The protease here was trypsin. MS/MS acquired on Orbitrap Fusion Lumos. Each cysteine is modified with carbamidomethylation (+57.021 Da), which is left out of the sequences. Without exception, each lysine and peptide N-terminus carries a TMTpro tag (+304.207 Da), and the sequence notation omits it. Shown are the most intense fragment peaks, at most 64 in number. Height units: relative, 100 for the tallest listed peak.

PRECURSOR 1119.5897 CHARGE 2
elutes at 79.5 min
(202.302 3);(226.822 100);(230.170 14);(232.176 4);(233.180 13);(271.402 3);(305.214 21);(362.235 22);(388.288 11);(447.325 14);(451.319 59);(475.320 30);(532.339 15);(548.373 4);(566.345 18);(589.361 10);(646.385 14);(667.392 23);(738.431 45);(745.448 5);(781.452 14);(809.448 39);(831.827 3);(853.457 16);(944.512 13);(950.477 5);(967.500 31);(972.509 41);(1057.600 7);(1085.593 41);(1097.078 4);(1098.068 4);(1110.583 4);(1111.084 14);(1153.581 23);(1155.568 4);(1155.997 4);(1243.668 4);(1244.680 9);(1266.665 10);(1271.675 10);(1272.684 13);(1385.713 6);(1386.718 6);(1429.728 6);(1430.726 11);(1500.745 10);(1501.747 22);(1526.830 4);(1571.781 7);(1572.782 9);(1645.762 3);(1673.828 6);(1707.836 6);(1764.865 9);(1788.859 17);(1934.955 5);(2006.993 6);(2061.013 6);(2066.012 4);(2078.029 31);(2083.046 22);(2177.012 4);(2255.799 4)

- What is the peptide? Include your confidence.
  GLGGGYYLWNDATDK
Posterior probability: 0.99
Alternative assignments: none in contention

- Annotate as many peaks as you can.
  m/z 305.214: cleaved tag
m/z 362.235: b(1)
m/z 447.325: a(2)
m/z 451.319: y(1)
m/z 475.320: b(2)
m/z 532.339: b(3)
m/z 566.345: y(2)
m/z 589.361: b(4)
m/z 646.385: b(5)
m/z 667.392: y(3)
m/z 738.431: y(4)
m/z 781.452: a(6)
m/z 809.448: b(6)
m/z 853.457: y(5)
m/z 944.512: a(7)
m/z 950.477: y(6)-NH3
m/z 967.500: y(6)
m/z 972.509: b(7)
m/z 1057.600: a(8)
m/z 1085.593: b(8)
m/z 1110.583: parent-H2O^2+
m/z 1153.581: y(7)
m/z 1266.665: y(8)
m/z 1271.675: b(9)
m/z 1272.684: b(9) M+1
m/z 1385.713: b(10)
m/z 1386.718: b(10) M+1
m/z 1429.728: y(9)
m/z 1500.745: b(11)
m/z 1571.781: b(12)
m/z 1572.782: b(12) M+1

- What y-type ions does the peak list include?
  y1, y2, y3, y4, y5, y6, y7, y8 and y9.

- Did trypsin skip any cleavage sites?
  Zero missed sites.

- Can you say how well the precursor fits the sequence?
  The m/z should be 1119.5880 in theory, so the error is +1.5 ppm.

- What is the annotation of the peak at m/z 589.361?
  Peak at m/z 589.361, assigned b(4): the first 4 residues (GLGG), charge 1+.